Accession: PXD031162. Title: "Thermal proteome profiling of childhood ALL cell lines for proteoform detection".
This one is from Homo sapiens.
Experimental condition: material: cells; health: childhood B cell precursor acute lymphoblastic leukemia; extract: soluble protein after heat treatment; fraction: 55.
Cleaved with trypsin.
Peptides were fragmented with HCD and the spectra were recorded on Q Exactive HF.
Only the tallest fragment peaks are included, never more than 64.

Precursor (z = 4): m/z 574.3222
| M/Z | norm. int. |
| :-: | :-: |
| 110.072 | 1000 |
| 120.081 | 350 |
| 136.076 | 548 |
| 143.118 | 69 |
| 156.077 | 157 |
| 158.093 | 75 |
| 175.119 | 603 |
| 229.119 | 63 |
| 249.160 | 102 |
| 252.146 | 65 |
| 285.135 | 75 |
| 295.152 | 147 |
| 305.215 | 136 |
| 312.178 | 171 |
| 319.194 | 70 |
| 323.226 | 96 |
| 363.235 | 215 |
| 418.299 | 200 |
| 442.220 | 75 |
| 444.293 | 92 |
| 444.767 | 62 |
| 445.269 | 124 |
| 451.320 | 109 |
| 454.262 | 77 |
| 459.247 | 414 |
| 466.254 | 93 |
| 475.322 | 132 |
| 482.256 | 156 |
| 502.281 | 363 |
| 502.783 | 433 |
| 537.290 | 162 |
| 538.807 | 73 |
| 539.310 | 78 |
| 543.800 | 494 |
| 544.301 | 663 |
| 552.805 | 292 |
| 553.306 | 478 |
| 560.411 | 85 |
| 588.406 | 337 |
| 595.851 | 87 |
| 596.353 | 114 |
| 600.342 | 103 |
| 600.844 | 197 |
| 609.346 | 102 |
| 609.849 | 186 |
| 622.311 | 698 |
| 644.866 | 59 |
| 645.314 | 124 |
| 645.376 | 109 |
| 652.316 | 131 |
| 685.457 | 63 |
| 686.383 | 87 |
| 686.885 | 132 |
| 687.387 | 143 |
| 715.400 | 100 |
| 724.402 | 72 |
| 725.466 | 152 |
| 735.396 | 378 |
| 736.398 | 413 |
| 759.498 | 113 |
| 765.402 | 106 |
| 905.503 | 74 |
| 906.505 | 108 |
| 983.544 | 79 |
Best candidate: (+304.21)-LGLHYDTLATGIIYFHR
Reliability: 99%
PTMs: a TMTpro tag on the N-terminus; Elemental formula: C102[13C]7H165N25[15N]2O27; Monoisotopic mass: 2293.2544 Da; Precursor error: +2.3 ppm; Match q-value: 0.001; Source protein: Cyclin-K (CCNK, O75909); Species: Homo sapiens; Precursor neutral mass: 2293.260 Da
Annotated peaks:
110.072 → imm(H)
622.311 → y4
544.301 → b7-H2O^2 M+1
175.119 → y1
136.076 → imm(Y)
543.800 → b7-H2O^2
502.783 → b6^2 M+1
459.247 → y3
735.396 → y5
502.281 → b6^2
120.081 → imm(F)
588.406 → b3
552.805 → b7^2
363.235 → b4^2
418.299 → b1
312.178 → y2
725.466 → b4
295.152 → y2-NH3
687.387 → b10-H2O^2 M+2
305.215 → whole tag
686.885 → b10-H2O^2 M+1
475.322 → b2
600.342 → b8-H2O^2
609.346 → b8^2
686.383 → b10-H2O^2
560.411 → a3
158.093 → y1-NH3
285.135 → internal-FH
442.220 → y3-NH3
905.503 → y7
444.767 → b5^2
644.866 → b9^2